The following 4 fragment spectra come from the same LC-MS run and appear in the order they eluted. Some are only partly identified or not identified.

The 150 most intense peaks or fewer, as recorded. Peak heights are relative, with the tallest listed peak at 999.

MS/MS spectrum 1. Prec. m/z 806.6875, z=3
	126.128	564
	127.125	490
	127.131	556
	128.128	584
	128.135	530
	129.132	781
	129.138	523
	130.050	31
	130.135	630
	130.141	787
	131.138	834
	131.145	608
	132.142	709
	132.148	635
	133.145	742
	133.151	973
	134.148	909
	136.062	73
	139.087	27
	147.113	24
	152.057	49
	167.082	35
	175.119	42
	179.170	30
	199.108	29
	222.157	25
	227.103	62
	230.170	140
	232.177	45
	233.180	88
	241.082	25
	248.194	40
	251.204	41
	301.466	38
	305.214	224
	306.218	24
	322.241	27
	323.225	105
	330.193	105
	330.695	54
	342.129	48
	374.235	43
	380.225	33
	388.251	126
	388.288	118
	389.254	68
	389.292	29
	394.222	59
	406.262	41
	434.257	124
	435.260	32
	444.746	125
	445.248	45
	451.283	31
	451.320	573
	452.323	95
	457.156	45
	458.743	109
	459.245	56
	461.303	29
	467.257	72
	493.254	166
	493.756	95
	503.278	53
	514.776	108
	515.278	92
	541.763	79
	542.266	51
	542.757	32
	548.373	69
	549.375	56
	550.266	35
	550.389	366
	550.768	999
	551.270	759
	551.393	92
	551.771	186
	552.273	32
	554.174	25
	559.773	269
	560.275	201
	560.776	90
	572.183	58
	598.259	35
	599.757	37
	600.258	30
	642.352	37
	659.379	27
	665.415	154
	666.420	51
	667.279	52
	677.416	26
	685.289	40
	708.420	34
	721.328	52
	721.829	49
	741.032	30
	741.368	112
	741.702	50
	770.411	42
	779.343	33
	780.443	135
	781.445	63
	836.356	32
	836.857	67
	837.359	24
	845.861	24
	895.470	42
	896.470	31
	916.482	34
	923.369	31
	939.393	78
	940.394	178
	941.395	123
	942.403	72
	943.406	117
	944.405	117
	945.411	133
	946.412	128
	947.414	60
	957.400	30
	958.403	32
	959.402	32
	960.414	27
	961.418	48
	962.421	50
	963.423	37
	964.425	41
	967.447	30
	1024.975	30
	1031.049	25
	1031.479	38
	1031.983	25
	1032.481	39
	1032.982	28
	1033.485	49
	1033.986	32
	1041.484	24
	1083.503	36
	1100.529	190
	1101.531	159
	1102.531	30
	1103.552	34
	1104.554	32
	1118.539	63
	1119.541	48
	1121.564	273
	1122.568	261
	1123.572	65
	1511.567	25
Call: [TMTpro]-ES[Phospho]RQES[Phospho]DPEDDDVK[TMTpro] selected as M+1 (prob. 99%)
Elemental formula: C80[13C]14H153N21[15N]4O44P2 | Calculated mass: 2416.0330 Da | Share of listed intensity explained: 65% | Backbone bonds with an ion: 7 of 13 | Measured neutral mass: 2417.041 Da (M+1 peak)
Labelled peaks: y1 = 451.320 | y2 = 550.389 | y3 = 665.415 | y4 = 780.443 | y5 = 895.470 | y7 = 1121.564 | b1 = 434.257 | y7-H2O = 1103.552 | y13-H3PO4^2+ = 943.406 | b2-H3PO4 = 503.278 | b3-H3PO4 = 659.379 | b3-H3PO4^2+ = 330.193 | b4-H3PO4^2+ = 394.222 | b5-H3PO4 = 916.482 | b5-H3PO4^2+ = 458.743 | b7-H3PO4^2+ = 599.757 | a1 = 406.262 | internal DPE = 342.129 | internal DPED = 457.156 | internal PEDDD = 572.183 | tag ion = 305.214 | tag reporter = 126.128 | tag reporter = 127.125 | tag reporter = 127.131 | tag reporter = 128.128 | tag reporter = 128.135 | tag reporter = 129.132 | tag reporter = 129.138 | tag reporter = 130.135 | tag reporter = 130.141 | tag reporter = 131.138 | tag reporter = 131.145 | tag reporter = 132.142 | tag reporter = 132.148 | tag reporter = 133.145 | tag reporter = 133.151 | tag reporter = 134.148 | tag ion 13C = 306.218 | b3-H3PO4^2+ 13C = 330.695 | b1 13C = 435.260 | y1 13C = 452.323 | b5-H3PO4^2+ 13C = 459.245 | y2 13C = 551.393 | b7-H3PO4^2+ 13C = 600.258 | y3 13C = 666.420 | y4 13C = 781.445 | y5 13C = 896.470 | y7-H2O 13C = 1104.554 | y7 13C = 1122.568 | y7 13C2 = 1123.572

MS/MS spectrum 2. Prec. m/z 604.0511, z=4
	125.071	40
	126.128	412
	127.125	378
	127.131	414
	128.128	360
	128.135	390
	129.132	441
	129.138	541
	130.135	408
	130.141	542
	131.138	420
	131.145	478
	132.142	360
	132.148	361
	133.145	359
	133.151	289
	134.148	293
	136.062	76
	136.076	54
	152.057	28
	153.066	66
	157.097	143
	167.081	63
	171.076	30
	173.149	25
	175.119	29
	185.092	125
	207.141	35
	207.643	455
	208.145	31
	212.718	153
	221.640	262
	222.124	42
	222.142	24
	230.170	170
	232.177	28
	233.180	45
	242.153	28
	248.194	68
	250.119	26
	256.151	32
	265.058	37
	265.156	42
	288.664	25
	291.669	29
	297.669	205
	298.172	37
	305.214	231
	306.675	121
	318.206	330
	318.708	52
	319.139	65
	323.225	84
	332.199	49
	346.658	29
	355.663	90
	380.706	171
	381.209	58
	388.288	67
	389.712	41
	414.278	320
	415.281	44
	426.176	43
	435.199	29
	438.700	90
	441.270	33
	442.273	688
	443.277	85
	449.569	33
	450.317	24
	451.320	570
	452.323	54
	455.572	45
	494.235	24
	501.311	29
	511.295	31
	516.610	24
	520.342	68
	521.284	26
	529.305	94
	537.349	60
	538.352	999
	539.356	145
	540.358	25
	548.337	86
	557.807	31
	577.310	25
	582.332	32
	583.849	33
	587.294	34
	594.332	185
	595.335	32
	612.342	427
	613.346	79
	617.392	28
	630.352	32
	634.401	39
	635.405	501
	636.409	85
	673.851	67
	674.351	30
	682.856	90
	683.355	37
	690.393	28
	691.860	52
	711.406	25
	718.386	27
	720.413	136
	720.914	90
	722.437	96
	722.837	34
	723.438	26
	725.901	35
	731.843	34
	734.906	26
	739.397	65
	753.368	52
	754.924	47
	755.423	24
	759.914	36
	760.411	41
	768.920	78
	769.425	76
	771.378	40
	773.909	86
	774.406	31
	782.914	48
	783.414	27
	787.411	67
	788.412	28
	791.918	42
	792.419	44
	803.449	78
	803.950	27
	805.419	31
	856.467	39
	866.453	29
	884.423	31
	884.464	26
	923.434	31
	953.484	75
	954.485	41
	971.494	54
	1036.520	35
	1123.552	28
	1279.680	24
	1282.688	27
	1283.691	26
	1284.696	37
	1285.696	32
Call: none found
Measured neutral mass: 2412.175 Da

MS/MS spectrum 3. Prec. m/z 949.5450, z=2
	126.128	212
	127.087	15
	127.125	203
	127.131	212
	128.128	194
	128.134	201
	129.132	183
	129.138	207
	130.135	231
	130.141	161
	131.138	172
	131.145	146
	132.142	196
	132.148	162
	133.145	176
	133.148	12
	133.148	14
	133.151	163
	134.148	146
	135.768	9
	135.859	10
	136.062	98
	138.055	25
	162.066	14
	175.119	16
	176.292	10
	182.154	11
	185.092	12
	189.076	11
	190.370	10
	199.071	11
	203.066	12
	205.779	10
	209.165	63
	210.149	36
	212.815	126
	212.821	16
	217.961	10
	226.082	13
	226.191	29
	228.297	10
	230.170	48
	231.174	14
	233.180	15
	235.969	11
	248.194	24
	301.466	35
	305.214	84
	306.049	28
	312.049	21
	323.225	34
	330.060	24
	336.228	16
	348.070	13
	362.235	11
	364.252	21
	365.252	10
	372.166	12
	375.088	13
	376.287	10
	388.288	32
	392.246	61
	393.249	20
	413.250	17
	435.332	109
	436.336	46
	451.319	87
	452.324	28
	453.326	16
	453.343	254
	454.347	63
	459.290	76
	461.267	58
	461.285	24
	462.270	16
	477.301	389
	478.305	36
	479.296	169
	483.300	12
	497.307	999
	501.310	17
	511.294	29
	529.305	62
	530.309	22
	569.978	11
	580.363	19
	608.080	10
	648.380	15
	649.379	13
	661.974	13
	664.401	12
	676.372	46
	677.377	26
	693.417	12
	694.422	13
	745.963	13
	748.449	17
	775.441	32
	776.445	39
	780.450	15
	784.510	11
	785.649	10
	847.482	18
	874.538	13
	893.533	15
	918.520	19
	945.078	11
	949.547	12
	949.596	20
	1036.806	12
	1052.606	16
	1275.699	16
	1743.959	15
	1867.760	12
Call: [TMTpro]-SHFVAASLSNQK[TMTpro] selected as M+1 (prob. 90%)
Elemental formula: C72[13C]14H139N19[15N]4O24 | Calculated mass: 1896.0714 Da | Share of listed intensity explained: 51% | Backbone bonds with an ion: 8 of 11 | Measured neutral mass: 1897.075 Da (M+1 peak)
Labelled peaks: y1 = 451.319 | y3 = 693.417 | y4 = 780.450 | y5 = 893.533 | b1 = 392.246 | b2 = 529.305 | b3 = 676.372 | b4 = 775.441 | b2-H2O = 511.294 | a1 = 364.252 | a2 = 501.310 | a3 = 648.380 | tag ion = 305.214 | tag reporter = 126.128 | tag reporter = 127.125 | tag reporter = 127.131 | tag reporter = 128.128 | tag reporter = 128.134 | tag reporter = 129.132 | tag reporter = 129.138 | tag reporter = 130.135 | tag reporter = 130.141 | tag reporter = 131.138 | tag reporter = 131.145 | tag reporter = 132.142 | tag reporter = 132.148 | tag reporter = 133.145 | tag reporter = 133.148 | tag reporter = 133.148 | tag reporter = 133.151 | tag reporter = 134.148 | a1 13C = 365.252 | b1 13C = 393.249 | y1 13C = 452.324 | y1 13C2 = 453.326 | b2 13C = 530.309 | a3 13C = 649.379 | b3 13C = 677.377 | y3 13C = 694.422 | b4 13C = 776.445

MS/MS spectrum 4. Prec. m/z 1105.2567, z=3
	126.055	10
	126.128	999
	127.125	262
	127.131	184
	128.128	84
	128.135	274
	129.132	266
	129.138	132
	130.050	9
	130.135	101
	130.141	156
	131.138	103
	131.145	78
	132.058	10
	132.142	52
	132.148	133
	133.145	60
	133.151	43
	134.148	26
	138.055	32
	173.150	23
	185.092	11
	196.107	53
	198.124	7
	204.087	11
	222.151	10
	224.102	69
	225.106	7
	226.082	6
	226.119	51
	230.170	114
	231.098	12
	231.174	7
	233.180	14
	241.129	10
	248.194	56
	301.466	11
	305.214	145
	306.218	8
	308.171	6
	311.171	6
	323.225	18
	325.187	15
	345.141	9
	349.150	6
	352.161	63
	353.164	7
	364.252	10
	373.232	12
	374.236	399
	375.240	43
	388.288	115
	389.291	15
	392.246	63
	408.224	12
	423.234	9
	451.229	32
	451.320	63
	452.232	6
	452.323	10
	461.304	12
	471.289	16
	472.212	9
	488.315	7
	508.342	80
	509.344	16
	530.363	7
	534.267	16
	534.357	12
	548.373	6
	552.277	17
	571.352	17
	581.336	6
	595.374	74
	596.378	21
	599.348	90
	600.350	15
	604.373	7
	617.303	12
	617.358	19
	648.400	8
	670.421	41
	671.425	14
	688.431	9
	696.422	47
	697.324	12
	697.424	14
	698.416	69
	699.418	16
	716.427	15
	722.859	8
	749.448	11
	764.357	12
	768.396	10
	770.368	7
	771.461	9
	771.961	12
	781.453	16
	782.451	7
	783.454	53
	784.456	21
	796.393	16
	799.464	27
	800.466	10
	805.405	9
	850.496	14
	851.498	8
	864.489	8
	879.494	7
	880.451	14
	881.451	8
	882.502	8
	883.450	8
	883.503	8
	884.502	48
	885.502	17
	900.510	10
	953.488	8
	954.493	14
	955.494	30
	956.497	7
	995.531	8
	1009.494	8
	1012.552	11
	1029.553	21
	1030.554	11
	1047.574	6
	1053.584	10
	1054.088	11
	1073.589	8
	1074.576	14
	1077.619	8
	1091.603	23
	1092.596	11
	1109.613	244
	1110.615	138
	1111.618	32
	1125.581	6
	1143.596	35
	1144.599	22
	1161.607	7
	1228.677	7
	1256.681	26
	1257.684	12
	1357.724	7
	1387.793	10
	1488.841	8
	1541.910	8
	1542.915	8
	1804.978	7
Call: [TMTpro]-S[Phospho]PQVTTENITTNTK[TMTpro]PQTSTSGK[TMTpro] selected as M+1 (prob. 99%)
Elemental formula: C119[13C]21H238N31[15N]6O51P | Calculated mass: 3311.7432 Da | Share of listed intensity explained: 71% | Backbone bonds with an ion: 12 of 21 | Measured neutral mass: 3312.748 Da (M+1 peak)
Labelled peaks: y1 = 451.320 | y2 = 508.342 | y3 = 595.374 | y4 = 696.422 | y5 = 783.454 | y6 = 884.502 | y7 = 1012.552 | y8 = 1109.613 | y9 = 1541.910 | y9^2+ = 771.461 | b1 = 472.212 | b3 = 697.324 | b4 = 796.393 | y7-NH3 = 995.531 | y8-H2O = 1091.603 | b2-H3PO4 = 471.289 | b3-H3PO4 = 599.348 | b4-H3PO4 = 698.416 | b5-H3PO4 = 799.464 | b6-H3PO4 = 900.510 | b7-H3PO4 = 1029.553 | b8-H3PO4 = 1143.596 | b9-H3PO4 = 1256.681 | b10-H3PO4 = 1357.724 | b14-H3PO4^2+ = 1053.584 | a4 = 768.396 | internal PQV = 325.187 | internal TEN = 345.141 | internal NTK[TMTpro] = 648.400 | internal TNTK[TMTpro] = 749.448 | tag ion = 305.214 | tag reporter = 126.128 | tag reporter = 127.125 | tag reporter = 127.131 | tag reporter = 128.128 | tag reporter = 128.135 | tag reporter = 129.132 | tag reporter = 129.138 | tag reporter = 130.135 | tag reporter = 130.141 | tag reporter = 131.138 | tag reporter = 131.145 | tag reporter = 132.142 | tag reporter = 132.148 | tag reporter = 133.145 | tag reporter = 133.151 | tag reporter = 134.148 | tag ion 13C = 306.218 | y1 13C = 452.323 | y2 13C = 509.344 | y3 13C = 596.378 | b3-H3PO4 13C = 600.350 | y4 13C = 697.424 | b4-H3PO4 13C = 699.418 | y9^2+ 13C = 771.961 | y5 13C = 784.456 | b5-H3PO4 13C = 800.466 | y6 13C = 885.502 | b7-H3PO4 13C = 1030.554 | b14-H3PO4^2+ 13C = 1054.088 | y8-H2O 13C = 1092.596 | y8 13C = 1110.615 | y8 13C2 = 1111.618 | b8-H3PO4 13C = 1144.599 | b9-H3PO4 13C = 1257.684 | y9 13C = 1542.915

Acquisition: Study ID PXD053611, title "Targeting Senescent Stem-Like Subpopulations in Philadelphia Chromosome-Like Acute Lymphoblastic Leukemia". Sample from Mus musculus. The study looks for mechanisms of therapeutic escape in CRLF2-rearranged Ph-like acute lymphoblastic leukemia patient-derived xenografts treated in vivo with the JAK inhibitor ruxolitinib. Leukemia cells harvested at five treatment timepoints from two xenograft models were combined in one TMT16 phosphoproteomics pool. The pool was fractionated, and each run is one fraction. Conditions of this sample: run type: fraction series; material: leukemia cells from xenograft; health: CRLF2-rearranged Ph-like B-cell acute lymphoblastic leukemia; treatment: ruxolitinib in vivo; extract: TiO2 phosphopeptide enrichment; mixed channels: ruxolitinib 0, 3, 7, 28, 56 days in two xenograft models; fraction: 2. Cleavage enzyme: trypsin. Acquired on Q Exactive HF with HCD.